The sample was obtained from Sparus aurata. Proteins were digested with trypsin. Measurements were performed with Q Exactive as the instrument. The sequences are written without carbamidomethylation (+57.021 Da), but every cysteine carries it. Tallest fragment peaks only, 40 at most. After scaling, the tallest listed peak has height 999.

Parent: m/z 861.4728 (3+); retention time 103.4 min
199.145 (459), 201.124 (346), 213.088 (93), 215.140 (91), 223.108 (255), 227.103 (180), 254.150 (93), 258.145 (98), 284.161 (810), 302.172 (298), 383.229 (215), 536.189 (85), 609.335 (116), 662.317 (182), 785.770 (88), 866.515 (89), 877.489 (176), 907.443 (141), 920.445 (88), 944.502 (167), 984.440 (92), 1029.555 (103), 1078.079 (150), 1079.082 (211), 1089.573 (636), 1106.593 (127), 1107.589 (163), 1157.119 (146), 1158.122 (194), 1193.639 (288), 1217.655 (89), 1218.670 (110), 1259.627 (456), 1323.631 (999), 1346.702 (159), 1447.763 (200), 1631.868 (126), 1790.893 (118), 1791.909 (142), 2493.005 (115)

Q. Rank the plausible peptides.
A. VVATGPGLQQALTEKPN[Deamidated]NFNIITR
Confidence in the match: good, 95%

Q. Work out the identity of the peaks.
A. 877.489 [y7]; 1089.573 [y9]; 1217.655 [y10]; 609.335 [y10++]; 1346.702 [y11]; 1447.763 [y12]; 1631.868 [y14]; 944.502 [y16++]; 1029.555 [y18++]; 1078.079 [y19++]; 1106.593 [y20++]; 1157.119 [y21++]; 199.145 [b2]

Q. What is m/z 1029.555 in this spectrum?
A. m/z 1029.555 is assigned as y18++, that is, the last 18 residues (GLQQALTEKPNNFNIITR), charge 2+.

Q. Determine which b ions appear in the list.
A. b2.

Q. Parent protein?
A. Filamin B (FLNB, A0A671XTP3), residues 1338 to 1361.

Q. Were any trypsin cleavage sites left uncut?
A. Missed cleavages: none.